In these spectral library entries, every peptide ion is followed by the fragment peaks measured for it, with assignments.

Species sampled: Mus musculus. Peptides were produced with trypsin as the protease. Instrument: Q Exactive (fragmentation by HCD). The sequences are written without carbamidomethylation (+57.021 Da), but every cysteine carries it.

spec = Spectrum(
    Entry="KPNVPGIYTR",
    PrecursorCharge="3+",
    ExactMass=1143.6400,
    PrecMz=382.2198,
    m_z=[122.081, 127.087, 129.102, 136.076, 143.118, 144.077, 155.081, 158.092, 167.107, 175.119, 186.123, 192.102, 197.128, 208.145, 209.128, 212.103, 214.119, 215.114, 220.119, 225.171, 226.154, 232.141, 237.123, 241.129, 249.159, 259.140, 265.118, 266.150, 268.166, 276.166, 283.176, 295.178, 305.162, 311.171, 322.187, 323.169, 324.239, 335.209, 340.198, 353.696, 360.166, 379.247, 380.230, 394.245, 395.203, 404.187, 411.271, 421.217, 422.202, 422.247, 439.222, 448.219, 458.309, 465.246, 494.271, 548.319, 552.314, 565.347, 575.330, 576.317, 593.340, 609.335, 678.433, 706.392],
    rel=[19, 4, 7, 62, 3, 7, 11, 18, 3, 60, 6, 10, 5, 7, 6, 29, 3, 3, 4, 11, 13, 3, 12, 3, 3, 21, 9, 3, 5, 48, 13, 4, 5, 29, 11, 11, 9, 4, 12, 4, 8, 6, 11, 9, 5, 4, 22, 5, 9, 5, 100, 3, 5, 6, 6, 3, 15, 20, 7, 6, 53, 51, 4, 15],
    label=["", "int. PG-CO", "", "immonium Y", "", "", "int. PG", "y1-NH3", "", "y1", "int. NV-CO", "", "int. VP", "b2-H2O", "b2-NH3", "int. PN", "int. NV", "", "y3 2+", "", "b2", "", "int. YT-CO", "", "", "y2-NH3", "int. YT", "", "int. PGI", "y2", "", "", "", "int. PNV", "b3-H2O", "b3-NH3", "", "", "b3", "y6 2+", "", "", "", "", "", "", "", "y3-H2O", "y3-NH3", "", "", "", "", "int. PNVPG", "", "", "y4", "a6", "b6-H2O", "b6-NH3", "b6", "y5", "", "y6"]
)
Reliability: 99%